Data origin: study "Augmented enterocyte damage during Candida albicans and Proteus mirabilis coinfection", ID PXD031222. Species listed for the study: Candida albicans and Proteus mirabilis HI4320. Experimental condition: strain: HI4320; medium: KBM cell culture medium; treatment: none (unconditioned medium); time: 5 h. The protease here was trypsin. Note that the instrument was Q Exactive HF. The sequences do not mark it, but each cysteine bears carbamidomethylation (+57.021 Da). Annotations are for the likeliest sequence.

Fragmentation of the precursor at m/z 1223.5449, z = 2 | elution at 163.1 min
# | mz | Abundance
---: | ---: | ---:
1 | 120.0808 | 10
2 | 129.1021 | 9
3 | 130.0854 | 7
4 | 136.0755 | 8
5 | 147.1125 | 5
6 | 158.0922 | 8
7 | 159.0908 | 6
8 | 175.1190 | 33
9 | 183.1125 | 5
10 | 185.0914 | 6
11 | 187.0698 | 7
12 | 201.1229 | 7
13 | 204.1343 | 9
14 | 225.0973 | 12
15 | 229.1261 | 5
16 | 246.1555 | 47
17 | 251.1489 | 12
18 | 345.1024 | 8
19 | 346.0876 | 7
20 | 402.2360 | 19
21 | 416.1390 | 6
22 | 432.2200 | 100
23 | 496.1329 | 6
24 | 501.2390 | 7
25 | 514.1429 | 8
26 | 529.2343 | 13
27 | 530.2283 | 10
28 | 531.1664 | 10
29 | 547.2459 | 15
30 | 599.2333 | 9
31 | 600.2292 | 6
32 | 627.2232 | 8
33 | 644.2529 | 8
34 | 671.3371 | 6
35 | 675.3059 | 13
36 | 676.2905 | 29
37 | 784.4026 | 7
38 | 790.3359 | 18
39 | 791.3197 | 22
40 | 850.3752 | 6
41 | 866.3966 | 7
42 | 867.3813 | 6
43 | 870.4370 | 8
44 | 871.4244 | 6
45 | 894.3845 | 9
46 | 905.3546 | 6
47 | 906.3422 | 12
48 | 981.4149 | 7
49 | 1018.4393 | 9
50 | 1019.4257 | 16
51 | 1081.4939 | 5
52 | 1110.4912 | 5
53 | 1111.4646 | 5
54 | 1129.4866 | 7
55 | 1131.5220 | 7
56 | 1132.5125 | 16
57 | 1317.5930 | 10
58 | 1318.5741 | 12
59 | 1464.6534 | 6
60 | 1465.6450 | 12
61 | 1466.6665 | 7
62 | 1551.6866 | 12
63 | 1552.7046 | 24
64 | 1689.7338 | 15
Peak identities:
  120.0808 Imm-F
  158.0922 y1-17
  159.0908 Imm-W
  175.1190 y1
  187.0698 b2
  225.0973 HS internal
  229.1261 y2-17
  246.1555 y2
  251.1489 LH internal
  345.1024 DND internal
  416.1390 b4
  432.2200 y4
  514.1429 b5-17
  529.2343 y5-18
  530.2283 y5-17
  531.1664 b5
  547.2459 y5
  627.2232 b6-17
  644.2529 b6
  676.2905 y6
  791.3197 y7
  866.3966 a8
  894.3845 b8
  906.3422 y8
  981.4149 b9
  1019.4257 y9
  1110.4912 b10-18
  1111.4646 b10-17
  1132.5125 y10
  1318.5741 y11
  1465.6450 y12
  1552.7046 y13
  1689.7338 y14
Best hit: ADNDDLLHSFWLLDDEN[Deamidated]GEAR
How sure: 99%
Close rivals: none close
Precursor error: +1.3 ppm; Bond coverage: 17 of 20; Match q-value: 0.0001; Source protein: Autonomous glycyl radical cofactor (grcA, B4F057); Species: Proteus mirabilis